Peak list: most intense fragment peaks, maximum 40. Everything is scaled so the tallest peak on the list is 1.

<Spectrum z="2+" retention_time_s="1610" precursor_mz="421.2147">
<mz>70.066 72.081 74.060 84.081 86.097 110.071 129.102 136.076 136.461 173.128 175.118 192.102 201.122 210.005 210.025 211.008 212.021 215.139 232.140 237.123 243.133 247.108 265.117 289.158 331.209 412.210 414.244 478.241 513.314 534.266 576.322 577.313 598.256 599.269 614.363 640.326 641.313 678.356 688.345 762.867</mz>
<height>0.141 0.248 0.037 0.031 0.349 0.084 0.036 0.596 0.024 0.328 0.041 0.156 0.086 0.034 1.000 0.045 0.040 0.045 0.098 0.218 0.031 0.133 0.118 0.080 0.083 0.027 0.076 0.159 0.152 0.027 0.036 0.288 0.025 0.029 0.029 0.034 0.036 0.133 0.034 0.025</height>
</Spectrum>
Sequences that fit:
- YTVM[Oxidation]VGR (99%)
Elemental formula: C36H60N10O11S
Calculated mass: 840.4164 Da
Precursor error: -1.8 ppm
Share of listed intensity explained: 56%
Backbone bonds with an ion: 6 of 6
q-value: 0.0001
Measured neutral mass: 840.415 Da
Order not shown by the fragments: none
Assignments: immonium Y 136.076; TV-CO internal 173.128; y5 577.313; immonium V 72.081; a2 237.123; y4 478.241; y5-CH4SO 513.314; y6 678.356; b2-H2O 247.108; b2 265.117; y2 232.140; TV internal 201.122; y3 331.209; y5^2+ 289.158; y4-CH4SO 414.244; y1 175.118; immonium T 74.060; y6-CH4SO 614.363; p-H2O^2+ 412.210

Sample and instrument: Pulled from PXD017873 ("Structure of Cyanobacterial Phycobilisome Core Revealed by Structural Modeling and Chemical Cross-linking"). Sample from Synechocystis sp. PCC 6803 substr. GT-S. Sample details: treatment: BS3 chemical cross-linking. Proteins were digested with trypsin. The instrument in this experiment was Q Exactive HF.